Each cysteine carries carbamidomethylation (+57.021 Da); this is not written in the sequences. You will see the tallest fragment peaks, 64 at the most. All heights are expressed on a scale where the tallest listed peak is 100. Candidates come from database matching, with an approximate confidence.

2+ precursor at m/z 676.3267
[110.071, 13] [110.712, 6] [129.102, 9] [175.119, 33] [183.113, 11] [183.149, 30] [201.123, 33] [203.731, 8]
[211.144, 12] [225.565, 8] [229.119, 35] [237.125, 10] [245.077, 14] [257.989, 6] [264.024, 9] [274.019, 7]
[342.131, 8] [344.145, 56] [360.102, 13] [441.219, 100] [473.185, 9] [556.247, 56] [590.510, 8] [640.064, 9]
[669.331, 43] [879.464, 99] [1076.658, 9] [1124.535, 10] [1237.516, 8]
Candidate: IDDEPILN[Deamidated]HER
Match confidence: high
Theoretical neutral mass: 1350.6416 Da | Matched intensity: 82% | Cleavages seen: 7 of 10 | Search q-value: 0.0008 | Measured neutral mass: 1350.639 Da
Peak identities: 110.071 -> imm. H, 175.119 -> y1, 183.149 -> int. PI-CO, 201.123 -> a2, 211.144 -> int. PI, 229.119 -> b2, 245.077 -> int. DE, 342.131 -> int. DEP, 344.145 -> b3, 360.102 -> int. DDE, 441.219 -> y3, 473.185 -> b4, 556.247 -> y4, 669.331 -> y5, 879.464 -> y7

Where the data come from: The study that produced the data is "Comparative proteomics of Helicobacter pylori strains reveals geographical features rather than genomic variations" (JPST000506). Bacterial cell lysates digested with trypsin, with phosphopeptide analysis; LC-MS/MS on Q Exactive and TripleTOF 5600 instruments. Sample conditions: organism: Helicobacter pylori. Enzymatic digestion was performed using trypsin.